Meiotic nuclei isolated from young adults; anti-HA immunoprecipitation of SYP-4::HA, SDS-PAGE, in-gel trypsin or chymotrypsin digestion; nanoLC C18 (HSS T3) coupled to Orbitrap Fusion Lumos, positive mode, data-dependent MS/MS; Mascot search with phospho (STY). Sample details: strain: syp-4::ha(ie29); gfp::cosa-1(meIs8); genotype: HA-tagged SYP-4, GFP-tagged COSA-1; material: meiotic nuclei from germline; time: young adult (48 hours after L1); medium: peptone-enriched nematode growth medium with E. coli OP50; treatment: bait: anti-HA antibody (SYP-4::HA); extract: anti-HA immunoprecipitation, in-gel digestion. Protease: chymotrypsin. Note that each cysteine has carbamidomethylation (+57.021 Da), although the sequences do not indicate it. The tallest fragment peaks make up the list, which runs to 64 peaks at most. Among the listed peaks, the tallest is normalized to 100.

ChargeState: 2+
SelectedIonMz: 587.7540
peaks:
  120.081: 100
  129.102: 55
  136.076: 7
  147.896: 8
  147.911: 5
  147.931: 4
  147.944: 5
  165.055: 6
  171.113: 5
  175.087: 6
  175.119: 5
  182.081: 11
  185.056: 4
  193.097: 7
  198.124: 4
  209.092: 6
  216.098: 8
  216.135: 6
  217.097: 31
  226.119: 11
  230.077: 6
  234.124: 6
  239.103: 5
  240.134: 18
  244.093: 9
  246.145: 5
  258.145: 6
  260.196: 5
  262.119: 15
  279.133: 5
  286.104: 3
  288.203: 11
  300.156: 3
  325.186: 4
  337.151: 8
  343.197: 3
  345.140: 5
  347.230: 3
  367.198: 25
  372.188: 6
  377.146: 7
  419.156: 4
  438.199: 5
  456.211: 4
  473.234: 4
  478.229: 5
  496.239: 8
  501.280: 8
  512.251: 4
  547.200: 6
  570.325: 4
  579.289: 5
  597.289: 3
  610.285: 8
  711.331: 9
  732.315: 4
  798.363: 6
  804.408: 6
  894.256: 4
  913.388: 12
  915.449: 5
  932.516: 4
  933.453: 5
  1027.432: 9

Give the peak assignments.
Imm-F	120.081
Imm-Y	136.076
y1	182.081
a2	234.124
y2	239.103
b2	262.119
internal-TNE	345.140
y3	367.198
internal-NEK	372.188
b3	377.146
internal-TNEK	473.234
y4-18	478.229
y4	496.239
y5	610.285
y6	711.331
y7	798.363
y8	913.388
y9	1027.432

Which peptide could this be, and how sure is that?
FNDSTNEKGY, 99%